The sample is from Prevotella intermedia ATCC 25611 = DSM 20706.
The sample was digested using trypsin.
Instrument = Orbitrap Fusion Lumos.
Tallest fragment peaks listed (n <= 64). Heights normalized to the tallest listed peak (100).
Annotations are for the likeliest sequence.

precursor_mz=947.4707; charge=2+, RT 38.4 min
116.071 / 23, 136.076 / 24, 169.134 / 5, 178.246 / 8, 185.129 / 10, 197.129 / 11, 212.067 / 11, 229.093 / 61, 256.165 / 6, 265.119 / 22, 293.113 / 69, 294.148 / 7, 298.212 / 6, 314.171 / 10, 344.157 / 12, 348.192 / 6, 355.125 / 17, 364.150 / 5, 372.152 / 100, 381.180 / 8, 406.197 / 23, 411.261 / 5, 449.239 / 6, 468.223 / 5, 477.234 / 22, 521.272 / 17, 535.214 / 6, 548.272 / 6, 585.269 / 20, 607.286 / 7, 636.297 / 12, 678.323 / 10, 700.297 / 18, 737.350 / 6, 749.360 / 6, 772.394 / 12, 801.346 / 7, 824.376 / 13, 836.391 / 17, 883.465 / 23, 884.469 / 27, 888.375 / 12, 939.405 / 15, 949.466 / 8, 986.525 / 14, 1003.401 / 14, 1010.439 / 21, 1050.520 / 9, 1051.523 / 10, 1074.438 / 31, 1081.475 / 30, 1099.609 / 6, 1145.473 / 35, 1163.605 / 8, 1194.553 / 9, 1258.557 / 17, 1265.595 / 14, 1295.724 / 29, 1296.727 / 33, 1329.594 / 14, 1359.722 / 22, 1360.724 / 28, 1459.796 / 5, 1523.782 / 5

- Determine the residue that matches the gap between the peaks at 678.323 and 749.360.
  It works out to 71.037, which fits alanine (A) (residue mass 71.037).

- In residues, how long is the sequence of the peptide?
  17 residues long.

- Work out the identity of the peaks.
  294.148 [y2] | 607.286 [y5] | 678.323 [y6] | 749.360 [y7] | 836.391 [y8] | 1050.520 [y10] | 1163.605 [y11] | 229.093 [b2] | 772.394 [y8-CH4SO] | 986.525 [y10-CH4SO] | 1099.609 [y11-CH4SO] | 212.067 [b2-NH3] | 136.076 [imm(Y)] | 1051.523 [y10 iso1]

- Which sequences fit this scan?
  NNEYPLITISAANAQM(+15.99)K
Probability correct: 99%

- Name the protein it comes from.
  Efflux RND transporter periplasmic adaptor subunit (CTM50_06045, A0A2D3NB31), residues 30 to 46.

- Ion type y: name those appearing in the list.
  y2, y5, y6, y7, y8, y10 and y11.

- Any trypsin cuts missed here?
  The peptide contains none.

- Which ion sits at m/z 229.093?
  m/z: 229.093 | Ion: b2 | Description: the first 2 residues (NN), charge 1+